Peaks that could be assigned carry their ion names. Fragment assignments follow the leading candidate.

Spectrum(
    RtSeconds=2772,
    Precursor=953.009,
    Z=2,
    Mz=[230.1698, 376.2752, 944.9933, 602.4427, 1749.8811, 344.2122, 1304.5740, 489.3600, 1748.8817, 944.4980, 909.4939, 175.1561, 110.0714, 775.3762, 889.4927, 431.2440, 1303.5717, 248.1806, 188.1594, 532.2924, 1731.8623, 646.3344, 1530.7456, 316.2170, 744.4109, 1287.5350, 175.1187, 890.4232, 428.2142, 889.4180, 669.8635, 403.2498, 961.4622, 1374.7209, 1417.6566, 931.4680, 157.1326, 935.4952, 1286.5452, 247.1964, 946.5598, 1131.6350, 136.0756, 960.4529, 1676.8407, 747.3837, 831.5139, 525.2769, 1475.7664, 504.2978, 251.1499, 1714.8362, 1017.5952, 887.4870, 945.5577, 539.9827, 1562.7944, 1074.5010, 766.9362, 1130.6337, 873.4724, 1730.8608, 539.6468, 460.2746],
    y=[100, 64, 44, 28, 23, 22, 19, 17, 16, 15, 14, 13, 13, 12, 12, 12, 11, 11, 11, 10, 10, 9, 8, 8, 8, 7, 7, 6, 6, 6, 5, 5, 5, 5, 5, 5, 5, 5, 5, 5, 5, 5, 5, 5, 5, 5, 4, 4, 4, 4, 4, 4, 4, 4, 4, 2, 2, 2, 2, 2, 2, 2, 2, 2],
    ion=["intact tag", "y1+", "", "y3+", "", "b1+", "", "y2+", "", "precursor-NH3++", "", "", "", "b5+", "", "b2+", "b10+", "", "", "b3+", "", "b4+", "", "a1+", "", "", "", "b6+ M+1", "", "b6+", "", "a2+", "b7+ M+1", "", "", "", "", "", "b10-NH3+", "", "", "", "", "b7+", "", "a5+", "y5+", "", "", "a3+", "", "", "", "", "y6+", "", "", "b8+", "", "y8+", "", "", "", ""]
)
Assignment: [+229.1629]-NSTNENANNDLLK[+229.1629]
Assignment confidence: confident, 99%
Monoisotopic mass: 1904.0005 Da | Backbone bonds with an ion: 11 of 12 | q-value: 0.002 | Species: Plasmodium falciparum | Observed mass: 1904.003 Da

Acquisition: Sample species: Plasmodium falciparum. Sample conditions: material: schizont-infected erythrocytes; genotype: PfAIP-2xFKBP-GFP with mCherry-FRB-BirA* ligase; extract: streptavidin enrichment of biotinylated proteins; method: TMT labelling, nanoLC-MS/MS Q Exactive Plus, positive DDA; mixed samples: rapalog-treated and untreated. Proteolysis was carried out with trypsin.